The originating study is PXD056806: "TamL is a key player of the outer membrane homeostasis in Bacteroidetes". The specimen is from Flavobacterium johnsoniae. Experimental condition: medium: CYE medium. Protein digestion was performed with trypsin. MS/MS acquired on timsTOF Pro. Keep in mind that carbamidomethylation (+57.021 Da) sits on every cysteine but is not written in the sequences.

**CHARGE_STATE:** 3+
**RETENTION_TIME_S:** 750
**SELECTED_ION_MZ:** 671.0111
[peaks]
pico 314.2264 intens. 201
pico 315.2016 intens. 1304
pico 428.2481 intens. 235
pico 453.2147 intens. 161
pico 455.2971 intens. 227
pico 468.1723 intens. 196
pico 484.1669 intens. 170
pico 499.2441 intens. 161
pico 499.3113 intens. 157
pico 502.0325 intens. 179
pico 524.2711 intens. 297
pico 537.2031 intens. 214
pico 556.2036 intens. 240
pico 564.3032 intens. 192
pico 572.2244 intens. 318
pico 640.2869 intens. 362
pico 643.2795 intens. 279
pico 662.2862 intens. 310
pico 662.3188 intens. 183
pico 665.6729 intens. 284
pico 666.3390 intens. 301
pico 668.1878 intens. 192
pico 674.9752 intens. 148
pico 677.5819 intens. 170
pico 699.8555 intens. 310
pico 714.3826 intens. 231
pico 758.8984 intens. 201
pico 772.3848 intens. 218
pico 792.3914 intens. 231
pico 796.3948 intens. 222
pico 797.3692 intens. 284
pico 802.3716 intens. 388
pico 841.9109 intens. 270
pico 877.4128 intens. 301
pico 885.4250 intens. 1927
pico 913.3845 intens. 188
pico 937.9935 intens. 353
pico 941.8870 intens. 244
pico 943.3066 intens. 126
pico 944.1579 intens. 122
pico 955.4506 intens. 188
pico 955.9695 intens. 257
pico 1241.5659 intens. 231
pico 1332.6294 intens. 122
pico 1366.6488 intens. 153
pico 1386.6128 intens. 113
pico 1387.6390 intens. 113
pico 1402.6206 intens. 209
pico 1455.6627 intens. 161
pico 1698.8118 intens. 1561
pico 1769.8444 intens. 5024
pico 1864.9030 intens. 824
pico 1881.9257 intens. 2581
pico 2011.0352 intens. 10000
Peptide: KIADANEAAAQREEQAPAK (probable, 90%)
Modifications: none
Formula: C83H139N27O31
Calculated monoisotopic mass: 2010.0130 Da
Error: -0.8 ppm
Explained intensity: 66%
Bonds covered: 8 of 18
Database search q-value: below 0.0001
Source protein: Helicase HerA-like C-terminal domain-containing protein (SAMN05444388_11114, A0A1M5T770)
Position in protein: 448-466
Taxon: Flavobacterium johnsoniae
Measured neutral mass: 2010.011 Da
Peak labels: y3 at 315.2016 | b4 at 428.2481 | y10^2+ at 564.3032 | y13^2+ at 699.8555 | y7 at 772.3848 | y15^2+ at 792.3914 | b8-NH3 at 796.3948 | y17^2+ at 885.4250 | y16 at 1698.8118 | y17 at 1769.8444 | b18 at 1864.9030 | prec at 2011.0352